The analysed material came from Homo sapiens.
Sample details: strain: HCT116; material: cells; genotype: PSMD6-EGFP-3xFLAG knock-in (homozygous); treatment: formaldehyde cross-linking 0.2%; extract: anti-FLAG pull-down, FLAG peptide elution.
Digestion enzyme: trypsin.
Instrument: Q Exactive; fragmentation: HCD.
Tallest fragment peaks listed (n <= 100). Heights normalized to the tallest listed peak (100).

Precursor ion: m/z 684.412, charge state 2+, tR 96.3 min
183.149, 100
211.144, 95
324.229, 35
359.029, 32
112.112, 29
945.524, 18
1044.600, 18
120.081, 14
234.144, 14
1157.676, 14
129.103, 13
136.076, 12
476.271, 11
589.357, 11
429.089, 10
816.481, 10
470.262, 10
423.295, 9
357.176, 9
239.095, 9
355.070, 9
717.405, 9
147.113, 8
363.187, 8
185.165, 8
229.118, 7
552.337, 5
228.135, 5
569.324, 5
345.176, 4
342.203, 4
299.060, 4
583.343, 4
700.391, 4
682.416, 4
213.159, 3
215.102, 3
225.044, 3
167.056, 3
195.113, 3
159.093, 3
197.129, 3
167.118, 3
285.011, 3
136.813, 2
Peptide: [Delta:H(2)C(2)]-ALLVEVQLLESK
P(correct): 85%
Bonds covered: 10 of 11; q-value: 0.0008; From protein: 26S proteasome non-ATPase regulatory subunit 11 (PSMD11, O00231); Protein positions: 164-175
Fragment annotation:
129.10  y1-H2O
147.11  y1
183.15  a2
185.17  internal-LV-CO
211.14  b2
213.16  internal-LV
228.14  internal-VQ
229.12  internal-VE
234.14  y2
324.23  b3
342.20  internal-LVE
345.18  y3-H2O
357.18  internal-EVQ
363.19  y3
423.30  b4
470.26  internal-EVQL
476.27  y4
552.34  b5
589.36  y5
700.39  y6-NH3
717.41  y6
816.48  y7
945.52  y8
1044.60  y9
1157.68  y10